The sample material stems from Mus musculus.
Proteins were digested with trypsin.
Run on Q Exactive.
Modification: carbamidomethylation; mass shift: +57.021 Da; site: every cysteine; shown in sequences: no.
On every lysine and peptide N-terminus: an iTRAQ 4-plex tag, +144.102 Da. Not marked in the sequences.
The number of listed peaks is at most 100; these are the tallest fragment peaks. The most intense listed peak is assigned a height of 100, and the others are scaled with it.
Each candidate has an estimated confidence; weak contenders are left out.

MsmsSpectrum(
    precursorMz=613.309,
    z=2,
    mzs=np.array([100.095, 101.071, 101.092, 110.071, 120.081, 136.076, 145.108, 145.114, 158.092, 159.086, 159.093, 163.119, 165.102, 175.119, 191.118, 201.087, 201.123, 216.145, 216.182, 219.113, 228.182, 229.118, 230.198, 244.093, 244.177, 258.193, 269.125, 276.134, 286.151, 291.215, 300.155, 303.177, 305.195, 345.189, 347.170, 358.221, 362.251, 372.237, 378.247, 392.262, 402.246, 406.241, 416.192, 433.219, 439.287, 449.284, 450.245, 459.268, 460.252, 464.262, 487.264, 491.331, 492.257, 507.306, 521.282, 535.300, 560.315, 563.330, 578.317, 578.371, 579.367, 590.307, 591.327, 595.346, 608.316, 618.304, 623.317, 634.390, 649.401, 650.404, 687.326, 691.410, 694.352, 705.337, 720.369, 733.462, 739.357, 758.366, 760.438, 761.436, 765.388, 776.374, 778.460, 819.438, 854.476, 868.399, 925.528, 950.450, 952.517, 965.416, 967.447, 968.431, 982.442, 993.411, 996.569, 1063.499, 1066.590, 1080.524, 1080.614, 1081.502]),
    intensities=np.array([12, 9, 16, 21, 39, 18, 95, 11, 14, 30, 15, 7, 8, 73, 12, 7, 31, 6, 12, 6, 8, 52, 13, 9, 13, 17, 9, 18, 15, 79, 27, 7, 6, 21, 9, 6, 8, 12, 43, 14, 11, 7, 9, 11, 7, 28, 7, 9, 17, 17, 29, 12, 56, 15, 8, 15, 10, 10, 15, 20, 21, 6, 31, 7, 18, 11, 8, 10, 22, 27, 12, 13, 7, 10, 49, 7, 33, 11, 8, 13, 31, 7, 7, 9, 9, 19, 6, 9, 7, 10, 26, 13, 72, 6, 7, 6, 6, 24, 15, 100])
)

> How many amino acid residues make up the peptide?
A total of 9 residues.

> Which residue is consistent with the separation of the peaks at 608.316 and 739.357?
A residue mass of 131.040, that of methionine (M), matches the observed gap of 131.041.

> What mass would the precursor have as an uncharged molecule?
With 1.00728 as the proton mass, (m/z − 1.00728) × 2 = 1224.603 Da.

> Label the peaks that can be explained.
175.119 (y1 +R), 303.177 (y2 +Q), 450.245 (y3 +F), 521.282 (y4 +A), 608.316 (y5 +S), 739.357 (y6 +M), 868.399 (y7 +E), 982.442 (y8 +N), 244.177 (b1 +V), 358.221 (b2 +N), 487.264 (b3 +E), 618.304 (b4 +M), 705.337 (b5 +S), 776.374 (b6 +A), 158.092 (y1-NH3), 286.151 (y2-NH3), 433.219 (y3-NH3), 590.307 (y5-H2O), 965.416 (y8-NH3), 687.326 (b5-H2O), 758.366 (b6-H2O), 216.182 (a1), 459.268 (a3), 347.170 (internal AFQ), 101.071 (imm. Q), 120.081 (imm. F), 145.108 (whole tag)

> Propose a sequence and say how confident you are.
VNEMSAFQR - very high